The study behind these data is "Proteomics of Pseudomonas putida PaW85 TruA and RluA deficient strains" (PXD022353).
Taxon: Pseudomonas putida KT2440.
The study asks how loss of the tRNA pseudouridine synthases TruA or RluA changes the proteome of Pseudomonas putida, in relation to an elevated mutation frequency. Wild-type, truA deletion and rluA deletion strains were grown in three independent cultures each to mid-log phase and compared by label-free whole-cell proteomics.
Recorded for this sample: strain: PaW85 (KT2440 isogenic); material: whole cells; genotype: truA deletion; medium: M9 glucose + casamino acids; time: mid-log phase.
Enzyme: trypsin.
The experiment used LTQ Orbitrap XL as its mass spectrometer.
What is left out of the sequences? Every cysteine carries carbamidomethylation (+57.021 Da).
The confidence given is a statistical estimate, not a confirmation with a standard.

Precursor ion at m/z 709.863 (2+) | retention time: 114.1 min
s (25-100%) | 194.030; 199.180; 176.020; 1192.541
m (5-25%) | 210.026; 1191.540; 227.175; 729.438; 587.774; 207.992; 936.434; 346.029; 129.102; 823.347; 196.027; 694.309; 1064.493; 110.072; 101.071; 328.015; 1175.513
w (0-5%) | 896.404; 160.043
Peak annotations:
694.31 y6
823.35 y7 +E
936.43 y8 +L
1064.49 y9 +Q
1192.54 y10 +Q
227.18 b2 +II
129.10 y1-H2O
587.77 y10-H2O^2
199.18 a2
101.07 immonium Q
Sequence: IIQQLEAEQ(deam)MSK, 0.45 / IIQQIEAEQ(deam)MSK, 0.45
Leucine and isoleucine cannot be told apart here.
Measured neutral mass: 1417.711 Da